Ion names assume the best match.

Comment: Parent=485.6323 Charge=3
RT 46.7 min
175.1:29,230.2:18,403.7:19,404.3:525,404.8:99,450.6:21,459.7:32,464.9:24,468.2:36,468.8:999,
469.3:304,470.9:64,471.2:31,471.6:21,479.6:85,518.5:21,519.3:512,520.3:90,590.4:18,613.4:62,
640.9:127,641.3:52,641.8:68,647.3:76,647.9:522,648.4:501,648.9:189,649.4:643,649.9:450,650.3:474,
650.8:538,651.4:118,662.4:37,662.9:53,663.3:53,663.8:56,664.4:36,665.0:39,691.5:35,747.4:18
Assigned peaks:
y5^2	468.8
b1 or y4^2	404.3
b2	519.3
b3	648.4
b6^2	640.9
b2 M+1	520.3
precursor-H2O^3	479.6
y1	175.1
b4	747.4
Putative peptide: [+304.2071]-VDEVTK[+304.2071]R
Est. probability: 99%
Modified residues: a TMTpro tag on the N-terminus and a TMTpro tag on K6
Precursor mass error: +0.1 ppm
Matched intensity: 41%
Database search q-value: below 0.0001
Protein: Adenylate kinase (adk, A0A291QEC6)
Organism: Streptomyces formicae

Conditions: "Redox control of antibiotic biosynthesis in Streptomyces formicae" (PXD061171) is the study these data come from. The biological source of the sample is Streptomyces formicae. Recorded for this sample: material: whole-cell biomass; medium: SFM agar; time: 5 days growth. Digestion protease: trypsin. The mass spectrometer used was Orbitrap Eclipse, with CID as the fragmentation method. Low-resolution MS/MS; allow 0.5 m/z on fragment masses.